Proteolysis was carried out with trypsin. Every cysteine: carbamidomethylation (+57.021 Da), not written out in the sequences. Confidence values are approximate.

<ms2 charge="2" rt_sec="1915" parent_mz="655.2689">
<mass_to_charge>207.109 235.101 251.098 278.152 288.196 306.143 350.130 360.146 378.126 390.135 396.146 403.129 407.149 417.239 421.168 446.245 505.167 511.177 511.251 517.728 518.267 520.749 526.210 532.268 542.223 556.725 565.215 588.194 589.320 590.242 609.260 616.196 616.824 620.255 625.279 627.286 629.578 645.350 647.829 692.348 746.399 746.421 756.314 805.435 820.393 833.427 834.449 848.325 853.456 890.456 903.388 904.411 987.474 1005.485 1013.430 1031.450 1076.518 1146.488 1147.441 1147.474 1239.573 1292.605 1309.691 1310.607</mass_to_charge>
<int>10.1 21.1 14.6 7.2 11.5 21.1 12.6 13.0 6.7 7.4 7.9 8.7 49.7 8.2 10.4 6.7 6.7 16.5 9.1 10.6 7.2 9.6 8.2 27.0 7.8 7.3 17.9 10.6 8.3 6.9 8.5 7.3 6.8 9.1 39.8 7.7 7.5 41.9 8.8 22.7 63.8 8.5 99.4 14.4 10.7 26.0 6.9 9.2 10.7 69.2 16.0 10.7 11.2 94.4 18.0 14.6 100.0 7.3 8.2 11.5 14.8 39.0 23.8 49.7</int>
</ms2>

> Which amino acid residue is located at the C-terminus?
K (lysine).

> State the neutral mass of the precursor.
By the relation M = (m/z − 1.00728) × 2, M is 1308.523 Da.

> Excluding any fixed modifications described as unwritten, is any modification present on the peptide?
No, nothing to report.

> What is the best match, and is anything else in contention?
YDQFMDEYAK
ID confidence: 0.99

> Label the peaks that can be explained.
  251.098 a2
  390.135 b3-NH3
  407.149 b3
  625.279 y5
  756.314 y6
  903.388 y7
  1013.430 y8-H2O
  1031.450 y8
  1146.488 y9

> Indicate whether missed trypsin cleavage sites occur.
Zero missed sites.